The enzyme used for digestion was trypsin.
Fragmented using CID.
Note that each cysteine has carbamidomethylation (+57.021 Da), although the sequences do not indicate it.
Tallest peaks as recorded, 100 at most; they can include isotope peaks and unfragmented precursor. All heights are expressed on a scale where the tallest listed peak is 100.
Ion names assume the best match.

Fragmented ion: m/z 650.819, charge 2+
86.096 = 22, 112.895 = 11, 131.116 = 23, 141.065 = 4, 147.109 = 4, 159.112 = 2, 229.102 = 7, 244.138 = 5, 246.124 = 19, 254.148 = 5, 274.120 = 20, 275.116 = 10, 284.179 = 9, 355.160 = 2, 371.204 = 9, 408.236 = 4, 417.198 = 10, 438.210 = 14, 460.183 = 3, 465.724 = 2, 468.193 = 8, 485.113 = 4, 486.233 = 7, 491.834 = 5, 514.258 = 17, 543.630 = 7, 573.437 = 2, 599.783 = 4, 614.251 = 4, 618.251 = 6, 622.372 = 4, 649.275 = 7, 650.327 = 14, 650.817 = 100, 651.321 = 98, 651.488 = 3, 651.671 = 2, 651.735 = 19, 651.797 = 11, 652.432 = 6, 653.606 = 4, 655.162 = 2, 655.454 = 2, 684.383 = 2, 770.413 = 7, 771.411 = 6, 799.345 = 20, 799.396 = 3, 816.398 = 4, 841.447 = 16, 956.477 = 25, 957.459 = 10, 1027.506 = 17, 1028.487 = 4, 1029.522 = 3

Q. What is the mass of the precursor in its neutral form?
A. 1299.623 Da, obtained as 2 × (m/z − 1.00728).

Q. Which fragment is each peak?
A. [(147.11, "y1"), (371.20, "y3"), (770.41, "y7"), (841.45, "y8"), (956.48, "y9"), (1027.51, "y10"), (514.26, "y10²⁺"), (274.12, "b2"), (460.18, "b4"), (618.25, "b6"), (816.40, "b8"), (246.12, "a2"), (650.82, "precursor²⁺"), (438.21, "VNSH internal"), (86.10, "immonium L/I"), (651.32, "precursor²⁺ isotope"), (771.41, "y7 isotope")]

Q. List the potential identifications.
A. LCADASVVNSHK 0.99

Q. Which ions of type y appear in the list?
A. y1, y3, y7, y8, y9 and y10.

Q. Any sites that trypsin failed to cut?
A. Zero missed sites.

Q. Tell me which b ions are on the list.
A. b2, b4, b6 and b8.